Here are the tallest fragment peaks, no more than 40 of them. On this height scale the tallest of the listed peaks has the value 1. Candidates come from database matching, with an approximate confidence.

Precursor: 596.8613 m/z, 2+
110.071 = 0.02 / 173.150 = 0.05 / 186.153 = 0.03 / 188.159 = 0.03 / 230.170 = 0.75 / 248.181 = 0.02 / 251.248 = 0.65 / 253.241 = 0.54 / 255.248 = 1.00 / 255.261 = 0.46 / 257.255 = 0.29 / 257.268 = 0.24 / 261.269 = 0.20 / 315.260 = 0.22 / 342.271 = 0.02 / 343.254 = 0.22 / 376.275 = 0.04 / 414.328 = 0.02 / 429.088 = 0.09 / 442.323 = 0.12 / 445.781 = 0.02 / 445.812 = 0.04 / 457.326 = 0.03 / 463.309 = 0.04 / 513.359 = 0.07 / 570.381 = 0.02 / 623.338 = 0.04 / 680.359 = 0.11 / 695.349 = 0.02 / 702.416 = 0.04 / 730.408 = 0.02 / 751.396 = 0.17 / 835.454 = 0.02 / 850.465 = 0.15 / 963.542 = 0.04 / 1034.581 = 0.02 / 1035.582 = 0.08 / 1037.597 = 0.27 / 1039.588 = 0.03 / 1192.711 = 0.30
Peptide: [TMT6plex]-IVAGC[Carbamidomethyl]SK[TMT6plex]
Chance of being right: 99%
Not ruled out: none close
Modified residues: a TMT 6/10/11-plex tag on the N-terminus, carbamidomethylation on C5 and a TMT 6/10/11-plex tag on K7; Calculated mass: 1191.7051 Da; Backbone bonds with an ion: 6 of 6; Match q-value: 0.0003; Protein: Ribose-5-phosphate isomerase (A0A3Q2G9Y1)
Ion assignments: whole tag 230.170 | a1 315.260 | b1 343.254 | y1 376.275 | a2 414.328 | b2 442.323 | y2 463.309 | b3 513.359 | b4 570.381 | y3 623.338 | y4 680.359 | a5 702.416 | b5 730.408 | y5 751.396 | y6 850.465 | parent 1192.711

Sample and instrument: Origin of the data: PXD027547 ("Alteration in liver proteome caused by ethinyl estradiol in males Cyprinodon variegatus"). Species: Cyprinodon variegatus. Conditions of this sample: run type: fraction series; material: liver; sex: male; TMT mix: 5 ethinyl estradiol 100 ng/L pools and 5 solvent control (DMSO) pools; time: 7 days exposure. Digestion was done with trypsin. The data come from LTQ Orbitrap Elite.